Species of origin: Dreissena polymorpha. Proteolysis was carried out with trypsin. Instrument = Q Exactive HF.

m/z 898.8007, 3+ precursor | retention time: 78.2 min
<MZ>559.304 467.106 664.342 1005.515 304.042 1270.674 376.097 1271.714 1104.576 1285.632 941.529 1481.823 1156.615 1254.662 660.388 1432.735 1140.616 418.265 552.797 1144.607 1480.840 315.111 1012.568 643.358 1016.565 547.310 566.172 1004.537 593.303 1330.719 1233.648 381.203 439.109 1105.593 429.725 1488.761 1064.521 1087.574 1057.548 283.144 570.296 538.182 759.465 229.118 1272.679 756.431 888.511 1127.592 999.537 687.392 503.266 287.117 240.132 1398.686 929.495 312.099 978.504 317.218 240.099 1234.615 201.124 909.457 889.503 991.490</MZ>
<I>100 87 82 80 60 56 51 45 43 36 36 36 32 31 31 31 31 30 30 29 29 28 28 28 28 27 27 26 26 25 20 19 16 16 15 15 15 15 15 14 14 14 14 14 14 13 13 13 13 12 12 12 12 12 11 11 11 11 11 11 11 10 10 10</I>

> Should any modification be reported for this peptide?
None.

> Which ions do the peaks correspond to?
317.218 (y3), 418.265 (y4), 547.310 (y5), 660.388 (y6), 759.465 (y7), 888.511 (y8), 1016.565 (y9), 1144.607 (y10), 1330.719 (y12), 593.303 (b6), 664.342 (b7), 381.203 (b8++), 429.725 (b9++), 1005.515 (b10), 503.266 (b10++), 1104.576 (b11), 552.797 (b11++), 1233.648 (b12), 201.124 (y4-NH3++), 643.358 (y6-NH3), 999.537 (y9-NH3), 1127.592 (y10-NH3), 570.296 (PPFVE internal)

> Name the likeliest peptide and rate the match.
AAIHAEAPPFVEMSVQQEVLETGIK, probability 99%

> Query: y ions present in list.
y3, y4, y5, y6, y7, y8, y9, y10 and y12.

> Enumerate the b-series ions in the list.
b6, b7, b8, b9, b10, b11 and b12.

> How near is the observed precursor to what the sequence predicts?
Compared with the calculated m/z (898.7984), the error amounts to +2.5 ppm.

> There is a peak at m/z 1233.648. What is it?
The ion b12 accounts for m/z 1233.648: the first 12 residues (AAIHAEAPPFVE), charge 1+.